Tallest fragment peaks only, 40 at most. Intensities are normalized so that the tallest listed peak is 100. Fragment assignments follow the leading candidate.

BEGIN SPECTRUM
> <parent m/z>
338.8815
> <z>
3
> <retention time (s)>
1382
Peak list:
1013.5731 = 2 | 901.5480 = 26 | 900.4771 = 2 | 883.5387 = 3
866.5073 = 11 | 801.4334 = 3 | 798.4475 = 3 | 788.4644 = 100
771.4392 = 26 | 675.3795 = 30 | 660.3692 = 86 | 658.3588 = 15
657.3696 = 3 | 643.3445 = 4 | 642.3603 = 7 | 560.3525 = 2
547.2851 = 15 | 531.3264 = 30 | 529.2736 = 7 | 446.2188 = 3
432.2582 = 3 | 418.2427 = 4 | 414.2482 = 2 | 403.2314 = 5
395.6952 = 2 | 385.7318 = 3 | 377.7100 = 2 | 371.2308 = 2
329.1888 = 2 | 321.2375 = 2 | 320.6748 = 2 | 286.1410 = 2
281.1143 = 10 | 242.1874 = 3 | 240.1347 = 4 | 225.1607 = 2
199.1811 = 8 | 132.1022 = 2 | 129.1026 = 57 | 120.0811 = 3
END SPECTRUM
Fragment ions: 132.1022: y1, 403.2314: y3, 531.3264: y4, 660.3692: y5, 788.4644: y6, 901.5480: y7, 883.5387: b7, 642.3603: y5-H2O, 643.3445: y5-NH3, 771.4392: y6-NH3, 385.7318: y6-H2O^2, 866.5073: b7-NH3, 199.1811: a2, 242.1874: int IK, 371.2308: int IKE, 414.2482: int EKR, 529.2736: int EKRD
Possible peptides:
1) IIKEKRDL [confident, 99%]
Modifications: none; Error: -0.6 ppm; Explained intensity: 65%; Bond coverage: 6 of 7; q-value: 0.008; From protein: ATP-dependent RNA helicase DDX3X (DDX3X, O00571); Protein positions: 213-220; Order not fixed by the main ion series: R6-D7

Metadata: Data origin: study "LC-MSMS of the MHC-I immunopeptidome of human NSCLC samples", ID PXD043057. Taxonomy: Homo sapiens. The sample: material: lung tumor tissue; clinical group: non-small cell lung carcinoma; extract: MHC class I immunoprecipitation (W6/32), eluted peptides. Which protease was used? None; the peptides were measured undigested. Mass spectrometer: orbitrap.